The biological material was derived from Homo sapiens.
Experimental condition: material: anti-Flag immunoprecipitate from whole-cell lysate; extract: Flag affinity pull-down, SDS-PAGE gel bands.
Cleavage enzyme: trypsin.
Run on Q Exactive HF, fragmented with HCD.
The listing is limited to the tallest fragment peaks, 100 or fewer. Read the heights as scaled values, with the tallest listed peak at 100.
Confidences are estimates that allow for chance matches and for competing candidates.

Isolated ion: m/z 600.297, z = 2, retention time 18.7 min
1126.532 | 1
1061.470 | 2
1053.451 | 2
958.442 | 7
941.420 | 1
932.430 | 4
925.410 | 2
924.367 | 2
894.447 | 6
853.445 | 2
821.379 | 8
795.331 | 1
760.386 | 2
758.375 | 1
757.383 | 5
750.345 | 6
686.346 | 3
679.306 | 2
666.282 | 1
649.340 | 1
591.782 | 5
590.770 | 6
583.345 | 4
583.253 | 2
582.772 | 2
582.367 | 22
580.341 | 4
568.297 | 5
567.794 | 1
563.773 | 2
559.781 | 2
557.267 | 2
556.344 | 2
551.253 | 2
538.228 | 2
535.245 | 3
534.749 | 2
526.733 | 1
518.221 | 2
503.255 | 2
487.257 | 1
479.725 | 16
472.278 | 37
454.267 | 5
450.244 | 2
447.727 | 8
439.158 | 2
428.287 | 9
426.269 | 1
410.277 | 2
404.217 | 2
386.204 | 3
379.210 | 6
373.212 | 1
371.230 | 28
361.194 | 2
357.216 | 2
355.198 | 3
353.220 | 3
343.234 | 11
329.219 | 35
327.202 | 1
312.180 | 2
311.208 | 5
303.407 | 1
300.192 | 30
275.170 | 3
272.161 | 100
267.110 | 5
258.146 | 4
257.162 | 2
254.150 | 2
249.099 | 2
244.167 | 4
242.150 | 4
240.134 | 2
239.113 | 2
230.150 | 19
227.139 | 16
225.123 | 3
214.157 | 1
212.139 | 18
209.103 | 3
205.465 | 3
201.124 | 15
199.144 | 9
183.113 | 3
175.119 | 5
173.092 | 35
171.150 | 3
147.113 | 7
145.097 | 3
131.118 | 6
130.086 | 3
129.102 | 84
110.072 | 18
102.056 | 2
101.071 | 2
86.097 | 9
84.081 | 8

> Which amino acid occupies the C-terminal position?
The residue is lysine (K).

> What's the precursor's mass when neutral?
Neutral mass: 1198.579 Da; formula: (m/z − 1.00728) × 2.

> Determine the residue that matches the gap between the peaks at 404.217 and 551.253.
That is a gap of 147.036, so it matches methionine (M) with oxidation (residue mass 147.035).

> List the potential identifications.
LQHAAQM[Oxidation]EQK
Confidence in the match: 99%

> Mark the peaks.
84.08	imm(K-NH3)
86.10	imm(L/I)
101.07	imm(Q)
102.06	imm(E)
110.07	imm(H)
129.10	y1-H2O
130.09	y1-NH3
147.11	y1
214.16	a2
225.12	b2-NH3
242.15	b2
257.16	y2-H2O
258.15	y2-NH3
275.17	y2
361.19	b3-H2O
379.21	b3
386.20	y3-H2O
404.22	y3
447.73	y8-CH4SO²⁺
450.24	b4
479.73	y8²⁺
534.75	y9-H2O²⁺
535.25	y9-NH3²⁺
551.25	y4
568.30	parent-CH4SO²⁺
591.78	parent-NH3²⁺
649.34	b6
679.31	y5
686.35	y6-CH4SO
750.35	y6
757.38	y7-CH4SO
821.38	y7
894.45	y8-CH4SO
925.41	b8
941.42	y8-NH3
958.44	y8

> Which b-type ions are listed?
b2, b3, b4, b6 and b8.

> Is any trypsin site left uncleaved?
No.